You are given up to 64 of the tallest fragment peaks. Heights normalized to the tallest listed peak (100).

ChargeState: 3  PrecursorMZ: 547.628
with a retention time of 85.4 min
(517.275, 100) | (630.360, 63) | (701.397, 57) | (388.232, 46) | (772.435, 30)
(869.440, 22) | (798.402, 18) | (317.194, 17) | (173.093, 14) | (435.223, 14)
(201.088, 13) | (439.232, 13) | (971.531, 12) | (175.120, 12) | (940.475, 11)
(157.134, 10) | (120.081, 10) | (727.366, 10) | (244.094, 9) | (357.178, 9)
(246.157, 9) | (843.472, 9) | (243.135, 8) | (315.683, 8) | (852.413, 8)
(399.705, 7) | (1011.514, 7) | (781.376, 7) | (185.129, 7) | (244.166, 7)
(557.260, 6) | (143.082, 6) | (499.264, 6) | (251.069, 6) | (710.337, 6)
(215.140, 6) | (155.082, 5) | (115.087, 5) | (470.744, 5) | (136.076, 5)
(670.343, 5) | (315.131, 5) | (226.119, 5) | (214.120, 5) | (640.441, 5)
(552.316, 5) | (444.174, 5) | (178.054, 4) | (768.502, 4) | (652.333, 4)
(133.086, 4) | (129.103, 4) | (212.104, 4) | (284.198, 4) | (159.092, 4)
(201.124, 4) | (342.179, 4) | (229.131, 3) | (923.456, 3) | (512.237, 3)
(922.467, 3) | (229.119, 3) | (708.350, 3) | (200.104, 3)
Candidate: AENELLGAAAAIEAAAR (confidence 99%)
Modified residues: none
Bonds covered: 15 of 16
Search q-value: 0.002
Observed mass: 1639.862 Da
Peptide ends: one end was not made by the enzyme
Order taken from the database: A1-E2
Annotated peaks:
175.120	y1
246.157	y2
317.194	y3
388.232	y4
517.275	y5
630.360	y6
315.683	y6++
701.397	y7
772.435	y8
843.472	y9
971.531	y11
201.088	b2
315.131	b3
444.174	b4
557.260	b5
670.343	b6
727.366	b7
798.402	b8
869.440	b9
940.475	b10
1011.514	b11
229.131	y2-NH3
499.264	y5-H2O
652.333	b6-H2O
710.337	b7-NH3
781.376	b8-NH3
852.413	b9-NH3
922.467	b10-H2O
923.456	b10-NH3
173.093	a2
115.087	AA-CO internal
143.082	AA internal
157.134	AI-CO internal
185.129	AI internal
200.104	GAA internal
214.120	AAA internal
215.140	EL-CO internal
243.135	EL internal
244.094	EN internal
284.198	LLG internal
357.178	NEL internal

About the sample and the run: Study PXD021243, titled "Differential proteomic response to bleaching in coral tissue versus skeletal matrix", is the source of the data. Proteolysis was carried out with trypsin. The measurements used Q Exactive as the mass spectrometer and HCD for fragmentation.